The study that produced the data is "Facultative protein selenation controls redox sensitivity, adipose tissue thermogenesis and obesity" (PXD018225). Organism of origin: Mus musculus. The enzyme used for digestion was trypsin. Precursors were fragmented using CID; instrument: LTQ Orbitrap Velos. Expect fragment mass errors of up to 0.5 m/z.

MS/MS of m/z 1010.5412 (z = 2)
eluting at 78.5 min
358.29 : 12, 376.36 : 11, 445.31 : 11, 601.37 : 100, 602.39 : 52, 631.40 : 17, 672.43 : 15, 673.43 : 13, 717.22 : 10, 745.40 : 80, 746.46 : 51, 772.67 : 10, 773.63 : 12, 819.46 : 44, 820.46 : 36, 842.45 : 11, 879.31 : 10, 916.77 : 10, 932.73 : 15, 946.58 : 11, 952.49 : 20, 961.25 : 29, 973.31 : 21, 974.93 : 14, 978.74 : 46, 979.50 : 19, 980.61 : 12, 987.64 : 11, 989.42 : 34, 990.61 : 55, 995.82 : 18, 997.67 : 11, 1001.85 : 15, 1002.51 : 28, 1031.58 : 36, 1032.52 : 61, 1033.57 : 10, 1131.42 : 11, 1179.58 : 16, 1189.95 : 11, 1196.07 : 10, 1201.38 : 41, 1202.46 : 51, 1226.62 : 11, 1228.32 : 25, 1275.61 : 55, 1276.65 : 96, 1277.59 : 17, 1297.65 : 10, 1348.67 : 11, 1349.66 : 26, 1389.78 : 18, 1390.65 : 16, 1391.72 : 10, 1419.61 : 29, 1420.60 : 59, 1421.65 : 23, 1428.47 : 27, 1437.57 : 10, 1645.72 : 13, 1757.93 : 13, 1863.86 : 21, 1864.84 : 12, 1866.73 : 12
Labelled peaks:
376.36  y1 +K[+229.1629]
601.37  y3 +PQ
672.43  y4 +A
819.46  y5 +F
1031.58  y7 +PD
1275.61  y9 +PF
1389.78  y10 +N
445.31  b2 +[+229.1629]-QS
631.40  b3 +W
745.40  b4 +N
842.45  b5 +P
989.42  b6 +F
1348.67  b9 +PDF
1419.61  b10 +A
1645.72  y12-17
358.29  b1 or y1-18
602.39  y3 iso1
1390.65  y10 iso1
Match: [+229.1629]-QSWNPFPDFAPQK[+229.1629]
Confidence: 0.99
Molecular formula: C90[13C]8H140N20[15N]2O24
Precursor error: +2.9 ppm
Share of listed intensity explained: 35%
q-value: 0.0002